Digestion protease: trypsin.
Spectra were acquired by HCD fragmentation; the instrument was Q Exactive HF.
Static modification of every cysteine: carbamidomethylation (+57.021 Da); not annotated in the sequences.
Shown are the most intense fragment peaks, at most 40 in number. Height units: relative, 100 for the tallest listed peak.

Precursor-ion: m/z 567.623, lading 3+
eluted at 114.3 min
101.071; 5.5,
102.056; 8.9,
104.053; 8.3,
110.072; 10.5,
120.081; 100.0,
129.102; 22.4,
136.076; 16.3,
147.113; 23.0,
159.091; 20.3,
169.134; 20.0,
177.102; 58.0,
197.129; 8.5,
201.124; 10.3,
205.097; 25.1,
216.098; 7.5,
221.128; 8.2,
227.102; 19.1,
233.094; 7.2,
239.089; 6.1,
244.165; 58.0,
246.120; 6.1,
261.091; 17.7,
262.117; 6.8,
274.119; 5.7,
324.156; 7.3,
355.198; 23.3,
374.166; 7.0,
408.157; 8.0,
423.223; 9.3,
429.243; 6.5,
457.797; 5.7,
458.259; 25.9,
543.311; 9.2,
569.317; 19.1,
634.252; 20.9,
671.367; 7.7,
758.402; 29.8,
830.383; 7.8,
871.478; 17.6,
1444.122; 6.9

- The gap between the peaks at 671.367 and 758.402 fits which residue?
  The interval measures 87.035 and matches serine (S), residue mass 87.032.

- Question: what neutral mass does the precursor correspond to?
  1699.847 Da. Working: subtract the proton mass 1.00728 from the m/z, then multiply by 3.

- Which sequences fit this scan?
  MEFPEPVISQAVEPK
Reliability: 99%

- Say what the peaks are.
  [(101.071, "Q immonium"), (102.056, "E immonium"), (104.053, "M immonium"), (120.081, "F immonium"), (129.102, "y1-H2O"), (147.113, "y1"), (169.134, "PV-CO internal"), (197.129, "PV internal"), (201.124, "IS internal"), (216.098, "SQ internal"), (227.102, "PE internal"), (233.094, "a2"), (244.165, "y2"), (261.091, "b2"), (324.156, "PEP internal"), (355.198, "y3-H2O"), (408.157, "b3"), (423.223, "PEPV internal"), (543.311, "y5"), (634.252, "b5"), (671.367, "y6"), (758.402, "y7"), (830.383, "b7"), (871.478, "y8")]

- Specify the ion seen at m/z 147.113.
  m/z 147.113 is identified as y1, representing the last residue (K), charge 1+.